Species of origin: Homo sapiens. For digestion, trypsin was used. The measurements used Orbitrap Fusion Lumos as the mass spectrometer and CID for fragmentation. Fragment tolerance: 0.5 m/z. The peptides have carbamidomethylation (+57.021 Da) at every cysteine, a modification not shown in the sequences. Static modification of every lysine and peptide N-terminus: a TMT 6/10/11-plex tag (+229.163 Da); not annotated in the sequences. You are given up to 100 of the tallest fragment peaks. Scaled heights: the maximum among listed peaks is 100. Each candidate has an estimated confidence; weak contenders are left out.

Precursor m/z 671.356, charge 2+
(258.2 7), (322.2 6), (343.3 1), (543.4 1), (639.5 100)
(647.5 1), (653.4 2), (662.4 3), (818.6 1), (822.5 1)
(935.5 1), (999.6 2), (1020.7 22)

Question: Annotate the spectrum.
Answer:
322.2  y(2)
999.6  y(8)
343.3  b(1)
543.4  b(3)
818.6  b(5)
1020.7  b(7)
662.4  precursor-H2O++

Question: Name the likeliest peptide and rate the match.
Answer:
  ITVQFSDM[+15.9949]R (99%)

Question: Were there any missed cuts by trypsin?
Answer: It has none.

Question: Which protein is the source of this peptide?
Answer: Putative HERC2-like protein 3 (HERC2P3, Q9BVR0), residues 955 to 963; the same sequence is also encoded elsewhere (other genes: 1).

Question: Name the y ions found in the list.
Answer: y2 and y8.